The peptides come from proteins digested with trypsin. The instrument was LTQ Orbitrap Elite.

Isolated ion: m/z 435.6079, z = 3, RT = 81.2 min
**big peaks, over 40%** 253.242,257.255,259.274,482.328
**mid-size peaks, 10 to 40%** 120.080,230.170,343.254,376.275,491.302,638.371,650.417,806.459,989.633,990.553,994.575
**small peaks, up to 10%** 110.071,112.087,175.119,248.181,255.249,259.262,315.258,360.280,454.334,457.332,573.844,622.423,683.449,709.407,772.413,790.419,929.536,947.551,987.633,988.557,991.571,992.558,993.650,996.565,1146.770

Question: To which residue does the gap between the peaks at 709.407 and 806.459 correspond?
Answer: The gap amounts to 97.052; the matching residue is proline (P) at residue mass 97.053.

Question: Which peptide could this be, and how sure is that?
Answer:
#1 (+229.16)-LRPAFDK(+229.16) (confidence 99%)

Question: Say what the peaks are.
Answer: 112.087 -> imm R-NH3; 120.080 -> imm F; 230.170 -> intact tag; 315.258 -> a1; 343.254 -> b1; 376.275 -> y1; 482.328 -> b2-NH3; 491.302 -> y2; 638.371 -> y3; 650.417 -> b4-NH3; 709.407 -> y4; 806.459 -> y5; 929.536 -> b6

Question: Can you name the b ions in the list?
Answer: b1 and b6.

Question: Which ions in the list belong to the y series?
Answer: y1, y2, y3, y4 and y5.